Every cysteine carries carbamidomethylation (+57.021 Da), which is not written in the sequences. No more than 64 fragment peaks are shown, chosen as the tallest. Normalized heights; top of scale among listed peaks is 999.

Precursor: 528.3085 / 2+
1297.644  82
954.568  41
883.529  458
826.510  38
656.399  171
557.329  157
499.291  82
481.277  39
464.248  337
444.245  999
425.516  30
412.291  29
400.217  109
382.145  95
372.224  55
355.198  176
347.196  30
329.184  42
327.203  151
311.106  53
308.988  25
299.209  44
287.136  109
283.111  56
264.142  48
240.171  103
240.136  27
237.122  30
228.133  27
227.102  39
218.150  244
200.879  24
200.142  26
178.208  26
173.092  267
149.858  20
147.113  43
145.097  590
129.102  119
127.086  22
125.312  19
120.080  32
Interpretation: TAGGIVIPEKA 99%
Calculated mass: 1054.6023 Da
Matched intensity: 75%
Neutral mass: 1054.602 Da
Termini: one end was not made by the enzyme
Explained peaks: y2 = 218.150; y3 = 347.196; y4 = 444.245; y5 = 557.329; y6 = 656.399; y8 = 826.510; y9 = 883.529; y10 = 954.568; b2 = 173.092; b4 = 287.136; b5 = 400.217; b6 = 499.291; y2-H2O = 200.142; y3-H2O = 329.184; b6-H2O = 481.277; a2 = 145.097; a5 = 372.224; int(PE) = 227.102; int(GGI) = 228.133; int(GGIV) = 327.203; int(PEK) = 355.198

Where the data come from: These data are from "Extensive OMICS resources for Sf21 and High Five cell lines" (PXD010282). The study's record names Spodoptera frugiperda and Trichoplusia ni. The sample: strain: High Five; material: cells; extract: tryptic peptides, high pH reversed-phase prefractionated; method: MaxQuant Andromeda peak list, HCD FTMS. Protease used: trypsin. Where isotope peaks gave a fragment's charge, it was converted to its singly charged m/z.